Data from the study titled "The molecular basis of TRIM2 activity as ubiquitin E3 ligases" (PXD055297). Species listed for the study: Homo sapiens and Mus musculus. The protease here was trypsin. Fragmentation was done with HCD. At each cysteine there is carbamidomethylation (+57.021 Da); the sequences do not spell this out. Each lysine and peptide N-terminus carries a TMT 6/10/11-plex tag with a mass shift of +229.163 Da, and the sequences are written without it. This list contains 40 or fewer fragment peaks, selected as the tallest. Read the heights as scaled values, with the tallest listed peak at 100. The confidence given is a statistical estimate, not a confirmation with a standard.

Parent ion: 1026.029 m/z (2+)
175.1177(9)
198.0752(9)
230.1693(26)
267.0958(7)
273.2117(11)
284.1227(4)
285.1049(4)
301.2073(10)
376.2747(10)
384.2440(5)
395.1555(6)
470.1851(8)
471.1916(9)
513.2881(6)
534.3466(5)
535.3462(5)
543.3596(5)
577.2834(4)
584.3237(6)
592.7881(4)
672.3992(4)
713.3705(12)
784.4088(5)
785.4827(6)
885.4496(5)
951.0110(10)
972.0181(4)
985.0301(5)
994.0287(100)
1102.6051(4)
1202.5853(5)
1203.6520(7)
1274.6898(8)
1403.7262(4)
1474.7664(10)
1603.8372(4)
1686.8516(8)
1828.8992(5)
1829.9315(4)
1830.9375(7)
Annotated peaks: 175.1177 -> y(1), 543.3596 -> y(5), 672.3992 -> y(6), 785.4827 -> y(7), 1102.6051 -> y(10), 1203.6520 -> y(11), 1274.6898 -> y(12), 1403.7262 -> y(13), 1474.7664 -> y(14), 301.2073 -> b(1), 577.2834 -> b(3), 1686.8516 -> y(16)-CH4SO, 384.2440 -> b(2)-CH4SO, 513.2881 -> b(3)-CH4SO, 584.3237 -> b(4)-CH4SO, 885.4496 -> b(7)-CH4SO, 273.2117 -> a(1), 994.0287 -> precursor-CH4SO^2+, 230.1693 -> tag ion
Proposed peptide: AM(+15.99)EAEATSTELEVVLGR
Posterior probability: 0.99
Not ruled out: n/a
Modifications: oxidation on M2
Share of listed intensity explained: 64%
Protein match: Leucine-rich repeat and fibronectin type III domain-containing protein 1 (Lrfn1, Q2WF71)
Residues: 620-636
Protein's organism: Mus musculus
Measured neutral mass: 2050.043 Da
Order taken from the database: M2-E3, S8-E10, V13-G16